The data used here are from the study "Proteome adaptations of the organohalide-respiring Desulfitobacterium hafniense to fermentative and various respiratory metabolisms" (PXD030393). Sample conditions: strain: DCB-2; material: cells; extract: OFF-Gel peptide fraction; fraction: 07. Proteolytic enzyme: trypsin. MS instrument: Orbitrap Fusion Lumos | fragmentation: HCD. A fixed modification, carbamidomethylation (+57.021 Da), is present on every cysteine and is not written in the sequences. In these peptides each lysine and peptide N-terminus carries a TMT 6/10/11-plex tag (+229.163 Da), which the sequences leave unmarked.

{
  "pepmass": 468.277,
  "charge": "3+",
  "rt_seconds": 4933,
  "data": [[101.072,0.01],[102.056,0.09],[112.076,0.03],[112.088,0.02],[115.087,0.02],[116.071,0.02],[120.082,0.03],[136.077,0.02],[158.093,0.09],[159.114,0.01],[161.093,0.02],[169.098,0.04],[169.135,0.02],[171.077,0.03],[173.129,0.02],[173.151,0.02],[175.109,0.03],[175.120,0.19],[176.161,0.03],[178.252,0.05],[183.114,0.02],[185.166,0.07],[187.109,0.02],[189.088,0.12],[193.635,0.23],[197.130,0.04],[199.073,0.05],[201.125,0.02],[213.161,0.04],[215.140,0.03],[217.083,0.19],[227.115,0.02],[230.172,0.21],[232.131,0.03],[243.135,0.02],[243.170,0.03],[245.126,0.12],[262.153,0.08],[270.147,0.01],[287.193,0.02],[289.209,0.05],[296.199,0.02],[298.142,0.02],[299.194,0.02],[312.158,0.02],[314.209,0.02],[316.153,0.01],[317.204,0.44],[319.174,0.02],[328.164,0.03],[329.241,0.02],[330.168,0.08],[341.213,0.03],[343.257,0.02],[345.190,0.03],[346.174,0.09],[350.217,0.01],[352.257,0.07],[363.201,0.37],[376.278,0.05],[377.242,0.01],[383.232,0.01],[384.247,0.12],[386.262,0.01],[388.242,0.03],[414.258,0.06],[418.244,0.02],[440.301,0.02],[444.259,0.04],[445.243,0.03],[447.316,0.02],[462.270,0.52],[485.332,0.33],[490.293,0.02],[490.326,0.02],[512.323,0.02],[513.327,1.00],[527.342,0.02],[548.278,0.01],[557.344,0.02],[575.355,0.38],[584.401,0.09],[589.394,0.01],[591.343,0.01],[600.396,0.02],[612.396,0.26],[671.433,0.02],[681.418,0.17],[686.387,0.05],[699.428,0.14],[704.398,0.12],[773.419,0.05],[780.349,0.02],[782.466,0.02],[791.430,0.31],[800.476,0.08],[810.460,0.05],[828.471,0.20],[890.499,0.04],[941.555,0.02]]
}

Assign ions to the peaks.
Imm-E 102.056, Imm-R-NH3 112.088, y_1-NH3 158.093, int. VS-CO 159.114, int. TS-CO 161.093, int. VS-H2O 169.098, int. PV-CO 169.135, int. TS-H2O 171.077, int. VT-CO 173.129, y_1 175.120, int. VT-H2O 183.114, int. LV-CO 185.166, int. VS 187.109, int. TS 189.088, int. PV 197.130, int. SE-H2O 199.073, int. VT 201.125, int. LV 213.161, int. EL-CO 215.140, int. SE 217.083, intact tag 230.172, int. EL 243.135, y_2-NH3 245.126, y_2 262.153, a_1 289.209, int. PVV 296.199, int. VSE-H2O 298.142, int. SEL-H2O 312.158, int. LVT 314.209, int. VSE 316.153, b_1 317.204, int. SEL 330.168, y_3-H2O 345.190, y_3-NH3 346.174, y_3 363.201, int. PVVS 383.232, a_2 386.262, b_2 414.258, y_4-H2O 444.259, y_4-NH3 445.243, y_4 462.270, a_3 485.332, b_3 513.327, y_5-H2O 557.344, y_5 575.355, a_4 584.401, b_4 612.396, a_5 671.433, b_5-H2O 681.418, y_6-H2O 686.387, b_5 699.428, y_6 704.398, y_7-H2O 773.419, y_7 791.430, a_6 800.476, b_6-H2O 810.460, b_6 828.471, y_8 890.499, b_7 941.555

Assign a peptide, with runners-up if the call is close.
SPVVSELVTSR
Certainty: near certain
Other candidates: none found

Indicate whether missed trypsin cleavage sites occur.
Zero missed sites.

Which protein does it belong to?
Methyl-accepting chemotaxis sensory transducer (Dhaf_3136, B8G098), residues 136 to 146.

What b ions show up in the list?
b1, b2, b3, b4, b5, b6 and b7.